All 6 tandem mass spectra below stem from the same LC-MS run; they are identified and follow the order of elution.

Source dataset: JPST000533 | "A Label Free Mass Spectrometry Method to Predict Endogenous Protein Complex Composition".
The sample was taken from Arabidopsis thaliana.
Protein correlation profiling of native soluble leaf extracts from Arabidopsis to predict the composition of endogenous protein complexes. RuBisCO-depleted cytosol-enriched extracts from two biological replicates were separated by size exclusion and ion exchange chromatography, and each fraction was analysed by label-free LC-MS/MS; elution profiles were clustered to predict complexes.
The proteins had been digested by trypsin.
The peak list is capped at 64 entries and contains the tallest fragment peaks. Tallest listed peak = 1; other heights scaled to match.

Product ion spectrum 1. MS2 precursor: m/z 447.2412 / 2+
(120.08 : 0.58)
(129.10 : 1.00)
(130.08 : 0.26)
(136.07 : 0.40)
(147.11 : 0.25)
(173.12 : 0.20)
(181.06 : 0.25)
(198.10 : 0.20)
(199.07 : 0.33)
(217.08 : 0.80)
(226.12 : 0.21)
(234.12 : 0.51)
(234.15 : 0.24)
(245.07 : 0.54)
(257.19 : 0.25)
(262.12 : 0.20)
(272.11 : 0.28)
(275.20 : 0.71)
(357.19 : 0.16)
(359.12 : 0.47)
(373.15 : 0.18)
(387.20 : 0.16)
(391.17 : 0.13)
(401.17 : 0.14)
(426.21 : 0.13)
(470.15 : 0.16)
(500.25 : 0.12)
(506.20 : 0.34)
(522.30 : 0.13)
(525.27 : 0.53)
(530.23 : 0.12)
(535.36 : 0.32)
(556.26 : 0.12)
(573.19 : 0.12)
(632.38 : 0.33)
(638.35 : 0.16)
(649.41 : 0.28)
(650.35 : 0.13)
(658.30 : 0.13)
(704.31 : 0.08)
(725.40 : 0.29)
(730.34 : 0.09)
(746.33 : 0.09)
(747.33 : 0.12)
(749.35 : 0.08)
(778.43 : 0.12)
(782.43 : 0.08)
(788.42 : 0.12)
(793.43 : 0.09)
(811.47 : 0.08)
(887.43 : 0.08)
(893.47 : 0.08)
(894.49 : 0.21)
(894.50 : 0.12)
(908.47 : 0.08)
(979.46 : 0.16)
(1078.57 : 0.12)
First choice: DENFIKK [very likely]
Modifications: none
Precursor neutral mass: 892.468 Da
What each peak is:
(120.08 : 0.58) <?>
(129.10 : 1.00) <?>
(130.08 : 0.26) <y_1-NH3>
(136.07 : 0.40) <?>
(147.11 : 0.25) <?>
(173.12 : 0.20) <?>
(181.06 : 0.25) <?>
(198.10 : 0.20) <?>
(199.07 : 0.33) <?>
(217.08 : 0.80) <a_2>
(226.12 : 0.21) <?>
(234.12 : 0.51) <?>
(234.15 : 0.24) <?>
(245.07 : 0.54) <b_2>
(257.19 : 0.25) <?>
(262.12 : 0.20) <?>
(272.11 : 0.28) <?>
(275.20 : 0.71) <?>
(357.19 : 0.16) <?>
(359.12 : 0.47) <b_3>
(373.15 : 0.18) <?>
(387.20 : 0.16) <?>
(391.17 : 0.13) <?>
(401.17 : 0.14) <?>
(426.21 : 0.13) <?>
(470.15 : 0.16) <?>
(500.25 : 0.12) <?>
(506.20 : 0.34) <b_4>
(522.30 : 0.13) <?>
(525.27 : 0.53) <?>
(530.23 : 0.12) <?>
(535.36 : 0.32) <y_4>
(556.26 : 0.12) <?>
(573.19 : 0.12) <?>
(632.38 : 0.33) <y_5-NH3>
(638.35 : 0.16) <?>
(649.41 : 0.28) <y_5>
(650.35 : 0.13) <?>
(658.30 : 0.13) <?>
(704.31 : 0.08) <?>
(725.40 : 0.29) <?>
(730.34 : 0.09) <b_6-NH3>
(746.33 : 0.09) <?>
(747.33 : 0.12) <?>
(749.35 : 0.08) <?>
(778.43 : 0.12) <y_6>
(782.43 : 0.08) <?>
(788.42 : 0.12) <?>
(793.43 : 0.09) <?>
(811.47 : 0.08) <?>
(887.43 : 0.08) <?>
(893.47 : 0.08) <precursor>
(894.49 : 0.21) <?>
(894.50 : 0.12) <?>
(908.47 : 0.08) <?>
(979.46 : 0.16) <?>
(1078.57 : 0.12) <?>

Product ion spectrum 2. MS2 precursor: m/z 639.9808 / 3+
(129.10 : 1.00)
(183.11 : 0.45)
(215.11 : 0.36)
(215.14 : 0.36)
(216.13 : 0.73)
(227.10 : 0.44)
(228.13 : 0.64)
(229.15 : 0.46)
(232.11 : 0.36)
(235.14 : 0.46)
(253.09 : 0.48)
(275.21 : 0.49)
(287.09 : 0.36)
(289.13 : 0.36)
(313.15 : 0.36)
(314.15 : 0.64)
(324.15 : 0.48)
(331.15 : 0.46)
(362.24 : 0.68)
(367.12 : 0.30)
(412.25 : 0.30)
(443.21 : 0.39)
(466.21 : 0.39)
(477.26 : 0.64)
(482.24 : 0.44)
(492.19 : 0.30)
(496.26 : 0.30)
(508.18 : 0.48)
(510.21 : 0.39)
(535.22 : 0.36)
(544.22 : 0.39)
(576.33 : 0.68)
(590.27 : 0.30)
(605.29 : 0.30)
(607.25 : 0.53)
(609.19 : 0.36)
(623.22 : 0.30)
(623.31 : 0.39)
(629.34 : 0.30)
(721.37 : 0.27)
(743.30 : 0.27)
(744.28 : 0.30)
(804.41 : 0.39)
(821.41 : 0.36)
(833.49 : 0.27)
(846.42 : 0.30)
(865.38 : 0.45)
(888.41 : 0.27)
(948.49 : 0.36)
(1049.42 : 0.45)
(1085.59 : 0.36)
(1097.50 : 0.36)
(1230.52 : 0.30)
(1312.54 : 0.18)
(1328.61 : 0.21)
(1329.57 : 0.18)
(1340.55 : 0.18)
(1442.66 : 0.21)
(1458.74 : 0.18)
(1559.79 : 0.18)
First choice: INMTC(cam)VNHDTGVVDSKK [very likely]
Modifications: carbamidomethylation on C5
Precursor neutral mass: 1916.921 Da
What each peak is:
(129.10 : 1.00) <y_1-H2O>
(183.11 : 0.45) <?>
(215.11 : 0.36) <?>
(215.14 : 0.36) <?>
(216.13 : 0.73) <?>
(227.10 : 0.44) <?>
(228.13 : 0.64) <b_2>
(229.15 : 0.46) <?>
(232.11 : 0.36) <?>
(235.14 : 0.46) <?>
(253.09 : 0.48) <?>
(275.21 : 0.49) <y_2>
(287.09 : 0.36) <?>
(289.13 : 0.36) <?>
(313.15 : 0.36) <?>
(314.15 : 0.64) <?>
(324.15 : 0.48) <?>
(331.15 : 0.46) <?>
(362.24 : 0.68) <y_3>
(367.12 : 0.30) <?>
(412.25 : 0.30) <?>
(443.21 : 0.39) <?>
(466.21 : 0.39) <?>
(477.26 : 0.64) <y_4>
(482.24 : 0.44) <?>
(492.19 : 0.30) <?>
(496.26 : 0.30) <?>
(508.18 : 0.48) <?>
(510.21 : 0.39) <?>
(535.22 : 0.36) <?>
(544.22 : 0.39) <?>
(576.33 : 0.68) <y_5>
(590.27 : 0.30) <?>
(605.29 : 0.30) <?>
(607.25 : 0.53) <?>
(609.19 : 0.36) <?>
(623.22 : 0.30) <?>
(623.31 : 0.39) <?>
(629.34 : 0.30) <?>
(721.37 : 0.27) <?>
(743.30 : 0.27) <?>
(744.28 : 0.30) <?>
(804.41 : 0.39) <?>
(821.41 : 0.36) <?>
(833.49 : 0.27) <y_8>
(846.42 : 0.30) <?>
(865.38 : 0.45) <?>
(888.41 : 0.27) <?>
(948.49 : 0.36) <y_9>
(1049.42 : 0.45) <?>
(1085.59 : 0.36) <?>
(1097.50 : 0.36) <?>
(1230.52 : 0.30) <?>
(1312.54 : 0.18) <?>
(1328.61 : 0.21) <?>
(1329.57 : 0.18) <?>
(1340.55 : 0.18) <?>
(1442.66 : 0.21) <?>
(1458.74 : 0.18) <?>
(1559.79 : 0.18) <?>

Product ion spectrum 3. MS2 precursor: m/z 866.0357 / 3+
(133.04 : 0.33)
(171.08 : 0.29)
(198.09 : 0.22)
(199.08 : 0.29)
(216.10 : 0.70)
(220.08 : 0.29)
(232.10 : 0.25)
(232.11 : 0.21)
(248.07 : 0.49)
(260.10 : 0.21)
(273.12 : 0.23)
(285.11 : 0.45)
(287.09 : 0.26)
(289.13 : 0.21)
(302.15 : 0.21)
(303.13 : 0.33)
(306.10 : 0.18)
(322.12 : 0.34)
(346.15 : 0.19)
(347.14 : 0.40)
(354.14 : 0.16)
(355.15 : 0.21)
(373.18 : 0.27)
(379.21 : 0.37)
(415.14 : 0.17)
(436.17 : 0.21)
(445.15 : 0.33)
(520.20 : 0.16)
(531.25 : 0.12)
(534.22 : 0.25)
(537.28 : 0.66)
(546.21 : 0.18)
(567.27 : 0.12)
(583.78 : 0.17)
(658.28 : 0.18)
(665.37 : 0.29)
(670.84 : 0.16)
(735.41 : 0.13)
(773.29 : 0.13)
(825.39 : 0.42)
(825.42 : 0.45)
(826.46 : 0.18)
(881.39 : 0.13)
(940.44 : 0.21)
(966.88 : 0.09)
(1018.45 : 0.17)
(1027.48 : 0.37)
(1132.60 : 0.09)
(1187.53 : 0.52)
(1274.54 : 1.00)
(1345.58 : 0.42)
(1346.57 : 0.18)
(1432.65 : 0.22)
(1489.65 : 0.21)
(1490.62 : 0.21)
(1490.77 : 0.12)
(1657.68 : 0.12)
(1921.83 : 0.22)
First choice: NTSC(cam)VIC(cam)SGQGSASC(cam)SDC(cam)KGTGFR [very likely]
Modifications: carbamidomethylation on C4, carbamidomethylation on C7, carbamidomethylation on C15 and carbamidomethylation on C18
Precursor neutral mass: 2595.085 Da
What each peak is:
(133.04 : 0.33) <?>
(171.08 : 0.29) <?>
(198.09 : 0.22) <b_2-H2O>
(199.08 : 0.29) <b_2-NH3>
(216.10 : 0.70) <b_2>
(220.08 : 0.29) <int(SC(cam)-CO)>
(232.10 : 0.25) <?>
(232.11 : 0.21) <y_4-NH3 2+>
(248.07 : 0.49) <int(SC(cam))>
(260.10 : 0.21) <?>
(273.12 : 0.23) <int(SGQ)>
(285.11 : 0.45) <b_3-H2O>
(287.09 : 0.26) <?>
(289.13 : 0.21) <?>
(302.15 : 0.21) <?>
(303.13 : 0.33) <b_3>
(306.10 : 0.18) <?>
(322.12 : 0.34) <?>
(346.15 : 0.19) <?>
(347.14 : 0.40) <int(SC(cam)V)>
(354.14 : 0.16) <?>
(355.15 : 0.21) <?>
(373.18 : 0.27) <?>
(379.21 : 0.37) <y_3>
(415.14 : 0.17) <?>
(436.17 : 0.21) <?>
(445.15 : 0.33) <b_4-H2O>
(520.20 : 0.16) <?>
(531.25 : 0.12) <?>
(534.22 : 0.25) <?>
(537.28 : 0.66) <y_5>
(546.21 : 0.18) <?>
(567.27 : 0.12) <?>
(583.78 : 0.17) <?>
(658.28 : 0.18) <b_6-NH3>
(665.37 : 0.29) <y_6>
(670.84 : 0.16) <?>
(735.41 : 0.13) <?>
(773.29 : 0.13) <?>
(825.39 : 0.42) <y_7>
(825.42 : 0.45) <?>
(826.46 : 0.18) <?>
(881.39 : 0.13) <y_17 2+>
(940.44 : 0.21) <y_8>
(966.88 : 0.09) <?>
(1018.45 : 0.17) <?>
(1027.48 : 0.37) <y_9>
(1132.60 : 0.09) <?>
(1187.53 : 0.52) <?>
(1274.54 : 1.00) <y_11>
(1345.58 : 0.42) <y_12>
(1346.57 : 0.18) <?>
(1432.65 : 0.22) <?>
(1489.65 : 0.21) <y_14>
(1490.62 : 0.21) <?>
(1490.77 : 0.12) <?>
(1657.68 : 0.12) <y_16-NH3>
(1921.83 : 0.22) <?>

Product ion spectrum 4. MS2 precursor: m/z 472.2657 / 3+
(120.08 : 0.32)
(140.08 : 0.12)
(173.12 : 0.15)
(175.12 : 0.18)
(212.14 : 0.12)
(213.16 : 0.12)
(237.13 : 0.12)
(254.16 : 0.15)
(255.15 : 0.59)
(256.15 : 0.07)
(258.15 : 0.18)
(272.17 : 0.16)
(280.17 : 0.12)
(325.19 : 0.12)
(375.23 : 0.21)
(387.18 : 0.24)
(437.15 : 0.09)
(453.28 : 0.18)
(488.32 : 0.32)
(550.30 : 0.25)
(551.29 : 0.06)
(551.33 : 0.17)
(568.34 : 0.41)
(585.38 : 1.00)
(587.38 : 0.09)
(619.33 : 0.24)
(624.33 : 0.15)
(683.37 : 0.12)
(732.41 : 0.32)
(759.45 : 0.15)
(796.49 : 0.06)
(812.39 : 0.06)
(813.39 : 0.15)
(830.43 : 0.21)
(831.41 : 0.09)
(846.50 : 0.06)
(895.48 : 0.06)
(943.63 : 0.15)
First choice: RPAKDFDPLSLR [near certain]
Modifications: none
Precursor neutral mass: 1413.775 Da
What each peak is:
(120.08 : 0.32) <imm F>
(140.08 : 0.12) <?>
(173.12 : 0.15) <?>
(175.12 : 0.18) <y_1>
(212.14 : 0.12) <?>
(213.16 : 0.12) <?>
(237.13 : 0.12) <b_2-NH3>
(254.16 : 0.15) <b_2>
(255.15 : 0.59) <?>
(256.15 : 0.07) <?>
(258.15 : 0.18) <?>
(272.17 : 0.16) <?>
(280.17 : 0.12) <?>
(325.19 : 0.12) <b_3>
(375.23 : 0.21) <y_3>
(387.18 : 0.24) <?>
(437.15 : 0.09) <?>
(453.28 : 0.18) <?>
(488.32 : 0.32) <y_4>
(550.30 : 0.25) <b_5-H2O>
(551.29 : 0.06) <b_5-NH3>
(551.33 : 0.17) <?>
(568.34 : 0.41) <y_5-NH3>
(585.38 : 1.00) <y_5>
(587.38 : 0.09) <?>
(619.33 : 0.24) <?>
(624.33 : 0.15) <?>
(683.37 : 0.12) <y_6-NH3>
(732.41 : 0.32) <?>
(759.45 : 0.15) <?>
(796.49 : 0.06) <?>
(812.39 : 0.06) <?>
(813.39 : 0.15) <b_7-NH3>
(830.43 : 0.21) <b_7>
(831.41 : 0.09) <?>
(846.50 : 0.06) <?>
(895.48 : 0.06) <?>
(943.63 : 0.15) <?>

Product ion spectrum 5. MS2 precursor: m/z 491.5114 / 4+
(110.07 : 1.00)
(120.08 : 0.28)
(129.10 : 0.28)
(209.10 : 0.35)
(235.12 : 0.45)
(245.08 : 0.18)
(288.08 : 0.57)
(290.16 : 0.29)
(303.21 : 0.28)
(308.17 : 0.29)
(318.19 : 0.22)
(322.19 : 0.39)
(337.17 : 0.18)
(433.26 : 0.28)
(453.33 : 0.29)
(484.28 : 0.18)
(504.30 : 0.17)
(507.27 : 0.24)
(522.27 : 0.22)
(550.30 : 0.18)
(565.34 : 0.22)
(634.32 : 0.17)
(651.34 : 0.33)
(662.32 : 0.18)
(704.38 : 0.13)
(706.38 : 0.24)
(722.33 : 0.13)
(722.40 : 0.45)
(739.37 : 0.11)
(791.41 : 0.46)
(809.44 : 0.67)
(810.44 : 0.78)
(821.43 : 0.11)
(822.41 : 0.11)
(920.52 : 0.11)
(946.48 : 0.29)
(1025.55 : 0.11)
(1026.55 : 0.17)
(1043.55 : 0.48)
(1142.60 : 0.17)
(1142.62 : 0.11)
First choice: DGDLLHAVVPHSASNFKR [very likely]
Modifications: none
Precursor neutral mass: 1962.016 Da
What each peak is:
(110.07 : 1.00) <?>
(120.08 : 0.28) <imm F>
(129.10 : 0.28) <?>
(209.10 : 0.35) <?>
(235.12 : 0.45) <?>
(245.08 : 0.18) <?>
(288.08 : 0.57) <b_3>
(290.16 : 0.29) <?>
(303.21 : 0.28) <y_2>
(308.17 : 0.29) <int(HAV)>
(318.19 : 0.22) <?>
(322.19 : 0.39) <int(LHA)>
(337.17 : 0.18) <?>
(433.26 : 0.28) <y_3-NH3>
(453.33 : 0.29) <?>
(484.28 : 0.18) <?>
(504.30 : 0.17) <?>
(507.27 : 0.24) <?>
(522.27 : 0.22) <y_9 2+>
(550.30 : 0.18) <?>
(565.34 : 0.22) <?>
(634.32 : 0.17) <y_5-NH3>
(651.34 : 0.33) <?>
(662.32 : 0.18) <?>
(704.38 : 0.13) <y_6-H2O>
(706.38 : 0.24) <?>
(722.33 : 0.13) <?>
(722.40 : 0.45) <y_6>
(739.37 : 0.11) <?>
(791.41 : 0.46) <y_7-H2O>
(809.44 : 0.67) <?>
(810.44 : 0.78) <?>
(821.43 : 0.11) <?>
(822.41 : 0.11) <?>
(920.52 : 0.11) <?>
(946.48 : 0.29) <y_8>
(1025.55 : 0.11) <y_9-H2O>
(1026.55 : 0.17) <?>
(1043.55 : 0.48) <y_9>
(1142.60 : 0.17) <y_10>
(1142.62 : 0.11) <?>

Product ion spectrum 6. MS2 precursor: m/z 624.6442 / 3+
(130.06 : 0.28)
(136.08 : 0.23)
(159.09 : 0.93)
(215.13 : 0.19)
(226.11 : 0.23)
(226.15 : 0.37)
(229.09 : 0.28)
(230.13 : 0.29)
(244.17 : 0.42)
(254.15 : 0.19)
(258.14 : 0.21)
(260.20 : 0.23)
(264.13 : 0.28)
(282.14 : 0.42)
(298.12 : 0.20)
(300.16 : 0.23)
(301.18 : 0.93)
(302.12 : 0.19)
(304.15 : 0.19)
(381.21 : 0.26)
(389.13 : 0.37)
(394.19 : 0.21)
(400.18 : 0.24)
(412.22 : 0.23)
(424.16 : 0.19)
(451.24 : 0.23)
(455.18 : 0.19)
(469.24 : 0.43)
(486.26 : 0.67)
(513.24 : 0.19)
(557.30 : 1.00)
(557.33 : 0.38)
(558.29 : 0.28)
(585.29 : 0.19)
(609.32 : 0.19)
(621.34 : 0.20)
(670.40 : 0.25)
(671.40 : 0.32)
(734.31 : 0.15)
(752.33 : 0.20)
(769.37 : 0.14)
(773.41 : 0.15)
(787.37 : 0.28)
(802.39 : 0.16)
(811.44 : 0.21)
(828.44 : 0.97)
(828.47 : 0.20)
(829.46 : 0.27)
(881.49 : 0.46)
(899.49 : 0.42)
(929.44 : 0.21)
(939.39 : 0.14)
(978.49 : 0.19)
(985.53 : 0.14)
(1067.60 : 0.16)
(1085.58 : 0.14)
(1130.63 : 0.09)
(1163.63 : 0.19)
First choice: NNC(cam)PTTVWAGTLAGQGPK [near certain]
Modifications: carbamidomethylation on C3
Precursor neutral mass: 1870.911 Da
What each peak is:
(130.06 : 0.28) <?>
(136.08 : 0.23) <?>
(159.09 : 0.93) <?>
(215.13 : 0.19) <?>
(226.11 : 0.23) <?>
(226.15 : 0.37) <?>
(229.09 : 0.28) <b_2>
(230.13 : 0.29) <?>
(244.17 : 0.42) <y_2>
(254.15 : 0.19) <?>
(258.14 : 0.21) <?>
(260.20 : 0.23) <?>
(264.13 : 0.28) <?>
(282.14 : 0.42) <?>
(298.12 : 0.20) <?>
(300.16 : 0.23) <?>
(301.18 : 0.93) <y_3>
(302.12 : 0.19) <?>
(304.15 : 0.19) <?>
(381.21 : 0.26) <?>
(389.13 : 0.37) <b_3>
(394.19 : 0.21) <?>
(400.18 : 0.24) <?>
(412.22 : 0.23) <y_4-NH3>
(424.16 : 0.19) <?>
(451.24 : 0.23) <?>
(455.18 : 0.19) <?>
(469.24 : 0.43) <y_5-NH3>
(486.26 : 0.67) <y_5>
(513.24 : 0.19) <?>
(557.30 : 1.00) <y_6>
(557.33 : 0.38) <?>
(558.29 : 0.28) <?>
(585.29 : 0.19) <?>
(609.32 : 0.19) <?>
(621.34 : 0.20) <?>
(670.40 : 0.25) <y_7>
(671.40 : 0.32) <?>
(734.31 : 0.15) <?>
(752.33 : 0.20) <?>
(769.37 : 0.14) <?>
(773.41 : 0.15) <?>
(787.37 : 0.28) <?>
(802.39 : 0.16) <?>
(811.44 : 0.21) <y_9-NH3>
(828.44 : 0.97) <y_9>
(828.47 : 0.20) <?>
(829.46 : 0.27) <?>
(881.49 : 0.46) <y_10-H2O>
(899.49 : 0.42) <y_10>
(929.44 : 0.21) <?>
(939.39 : 0.14) <?>
(978.49 : 0.19) <?>
(985.53 : 0.14) <?>
(1067.60 : 0.16) <?>
(1085.58 : 0.14) <y_11>
(1130.63 : 0.09) <?>
(1163.63 : 0.19) <?>